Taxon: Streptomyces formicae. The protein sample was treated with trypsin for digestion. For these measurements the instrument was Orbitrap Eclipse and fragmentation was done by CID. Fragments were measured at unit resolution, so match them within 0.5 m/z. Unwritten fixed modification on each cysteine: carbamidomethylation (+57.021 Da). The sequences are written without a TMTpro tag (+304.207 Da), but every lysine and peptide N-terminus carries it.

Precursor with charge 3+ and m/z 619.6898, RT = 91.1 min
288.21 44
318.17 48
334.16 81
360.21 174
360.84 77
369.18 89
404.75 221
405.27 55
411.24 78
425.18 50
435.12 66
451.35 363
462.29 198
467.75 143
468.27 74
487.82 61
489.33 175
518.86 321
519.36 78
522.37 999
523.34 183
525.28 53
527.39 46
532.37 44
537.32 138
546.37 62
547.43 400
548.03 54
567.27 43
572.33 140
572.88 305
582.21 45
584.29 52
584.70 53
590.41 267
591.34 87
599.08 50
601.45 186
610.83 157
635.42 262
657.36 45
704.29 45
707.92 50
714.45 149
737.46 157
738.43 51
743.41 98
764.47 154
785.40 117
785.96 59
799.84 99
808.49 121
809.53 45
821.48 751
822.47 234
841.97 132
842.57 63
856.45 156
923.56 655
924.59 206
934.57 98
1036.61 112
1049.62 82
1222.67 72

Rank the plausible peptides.
AITFADLGELPHLR [0.99]

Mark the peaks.
288.21 → y(2)
425.18 → y(3)
522.37 → y(4)
635.42 → y(5)
318.17 → y(5)++
764.47 → y(6)
821.48 → y(7)
411.24 → y(7)++
934.57 → y(8)
467.75 → y(8)++
1049.62 → y(9)
525.28 → y(9)++
489.33 → b(2)
590.41 → b(3)
737.46 → b(4)
808.49 → b(5)
404.75 → b(5)++
923.56 → b(6)
462.29 → b(6)++
1036.61 → b(7)
518.86 → b(7)++
547.43 → b(8)++
1222.67 → b(9)
785.40 → b(12)++
841.97 → b(13)++
572.33 → b(3)-H2O
707.92 → b(11)-H2O++
523.34 → y(4) isotope
591.34 → b(3) isotope
738.43 → b(4) isotope
809.53 → b(5) isotope
822.47 → y(7) isotope
924.59 → b(6) isotope